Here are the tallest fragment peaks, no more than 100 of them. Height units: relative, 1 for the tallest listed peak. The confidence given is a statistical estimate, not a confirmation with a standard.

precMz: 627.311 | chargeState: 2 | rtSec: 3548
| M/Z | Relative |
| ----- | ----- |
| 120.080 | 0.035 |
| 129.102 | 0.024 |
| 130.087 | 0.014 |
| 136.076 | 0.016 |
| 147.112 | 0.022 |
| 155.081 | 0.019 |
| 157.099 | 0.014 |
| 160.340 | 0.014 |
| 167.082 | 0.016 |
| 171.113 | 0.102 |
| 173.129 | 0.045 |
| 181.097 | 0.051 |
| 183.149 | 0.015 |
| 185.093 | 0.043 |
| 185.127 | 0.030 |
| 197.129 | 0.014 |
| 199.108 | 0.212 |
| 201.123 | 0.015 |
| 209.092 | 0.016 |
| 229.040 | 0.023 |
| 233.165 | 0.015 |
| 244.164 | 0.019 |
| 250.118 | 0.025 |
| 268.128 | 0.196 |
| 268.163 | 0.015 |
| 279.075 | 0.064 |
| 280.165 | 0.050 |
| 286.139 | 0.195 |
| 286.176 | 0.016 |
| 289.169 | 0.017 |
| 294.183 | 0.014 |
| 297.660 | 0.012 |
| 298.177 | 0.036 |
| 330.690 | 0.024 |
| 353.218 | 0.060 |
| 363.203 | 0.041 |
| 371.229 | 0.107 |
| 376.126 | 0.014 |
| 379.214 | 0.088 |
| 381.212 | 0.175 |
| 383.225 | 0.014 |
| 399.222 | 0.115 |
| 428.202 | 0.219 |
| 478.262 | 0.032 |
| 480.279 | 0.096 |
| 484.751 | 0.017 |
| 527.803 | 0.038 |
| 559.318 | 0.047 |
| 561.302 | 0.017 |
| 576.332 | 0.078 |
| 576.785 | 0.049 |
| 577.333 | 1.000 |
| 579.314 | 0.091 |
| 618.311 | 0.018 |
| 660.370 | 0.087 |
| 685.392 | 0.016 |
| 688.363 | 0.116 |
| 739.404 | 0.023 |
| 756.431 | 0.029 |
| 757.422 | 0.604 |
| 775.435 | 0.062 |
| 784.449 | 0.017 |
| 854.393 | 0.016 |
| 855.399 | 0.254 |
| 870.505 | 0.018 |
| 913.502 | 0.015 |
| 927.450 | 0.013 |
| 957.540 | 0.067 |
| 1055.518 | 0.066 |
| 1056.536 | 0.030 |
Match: PTNYSNPVYAK (very strong, 98%)
Formula: C57H84N14O18
Theoretical neutral mass: 1252.6088 Da
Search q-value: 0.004
Source protein: Low-density lipoprotein receptor-related protein 1B (LRP1B, Q9NZR2)
Position in protein: 4554-4564
Organism: Homo sapiens
Precursor neutral mass: 1252.607 Da
Ions assigned:
- y1-H2O, 129.102
- y1-NH3, 130.087
- imm(Y), 136.076
- y1, 147.112
- a2, 171.113
- b2-H2O, 181.097
- b2, 199.108
- y2-NH3, 201.123
- y5 2+, 289.169
- y3-H2O, 363.203
- y3, 381.212
- y4, 480.279
- y5, 577.333
- precursor-H2O 2+, 618.311
- b8-H2O, 855.399
- y9, 1055.518

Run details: The sample under study is from Homo sapiens. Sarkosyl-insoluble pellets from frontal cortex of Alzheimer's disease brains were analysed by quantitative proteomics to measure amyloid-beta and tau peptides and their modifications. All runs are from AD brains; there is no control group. Sample conditions: material: frontal cortex; clinical group: Alzheimer's disease. Protease: trypsin. Mass spectrometer Orbitrap Eclipse, fragmentation HCD.